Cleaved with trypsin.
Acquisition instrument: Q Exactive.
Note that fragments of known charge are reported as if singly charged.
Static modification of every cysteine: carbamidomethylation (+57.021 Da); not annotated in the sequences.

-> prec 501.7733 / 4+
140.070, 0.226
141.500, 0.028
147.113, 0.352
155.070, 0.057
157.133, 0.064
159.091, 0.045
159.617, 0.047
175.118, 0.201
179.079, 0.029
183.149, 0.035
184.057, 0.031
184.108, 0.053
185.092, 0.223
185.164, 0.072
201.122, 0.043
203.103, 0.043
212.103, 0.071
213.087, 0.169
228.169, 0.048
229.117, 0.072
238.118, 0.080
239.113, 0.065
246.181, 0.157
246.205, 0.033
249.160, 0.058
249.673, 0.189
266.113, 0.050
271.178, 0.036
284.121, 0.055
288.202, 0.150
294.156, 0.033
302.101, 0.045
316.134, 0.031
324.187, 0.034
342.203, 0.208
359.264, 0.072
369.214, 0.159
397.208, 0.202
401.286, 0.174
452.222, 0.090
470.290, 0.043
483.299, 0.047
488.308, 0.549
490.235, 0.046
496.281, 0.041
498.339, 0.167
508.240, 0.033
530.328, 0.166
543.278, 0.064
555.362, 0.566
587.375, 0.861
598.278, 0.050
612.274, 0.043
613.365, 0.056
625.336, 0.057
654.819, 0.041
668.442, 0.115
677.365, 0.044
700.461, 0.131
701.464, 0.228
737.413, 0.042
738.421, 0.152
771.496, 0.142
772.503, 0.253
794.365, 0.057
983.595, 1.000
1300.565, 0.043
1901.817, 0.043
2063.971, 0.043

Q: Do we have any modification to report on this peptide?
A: None.

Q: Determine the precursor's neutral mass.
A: It is 2003.064 Da, since (m/z − 1.00728) × 4 gives that value.

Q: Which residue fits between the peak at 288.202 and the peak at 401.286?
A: The separation is 113.084, consistent with leucine or isoleucine (L/I) at residue mass 113.084.

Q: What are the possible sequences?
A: HTVNPNMKEDGILGPIIR, 99%

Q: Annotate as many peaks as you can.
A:
| m/z | ion |
|---|---|
| 175.118 | y1 |
| 239.113 | b2 |
| 249.673 | y4++ |
| 271.178 | y2-NH3 |
| 288.202 | y2 |
| 401.286 | y3 |
| 452.222 | b4 |
| 498.339 | y4 |
| 555.362 | y5 |
| 612.274 | b11++ |
| 668.442 | y6 |
| 794.365 | b7 |

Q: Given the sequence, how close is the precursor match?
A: Referenced to the computed m/z of 501.7728, the error is +0.9 ppm.

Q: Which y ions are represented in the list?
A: y1, y2, y3, y4, y5 and y6.

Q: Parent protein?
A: Coagulation factor V (F5, P12259), residues 407 to 424.

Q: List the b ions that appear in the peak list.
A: b2, b4, b7 and b11.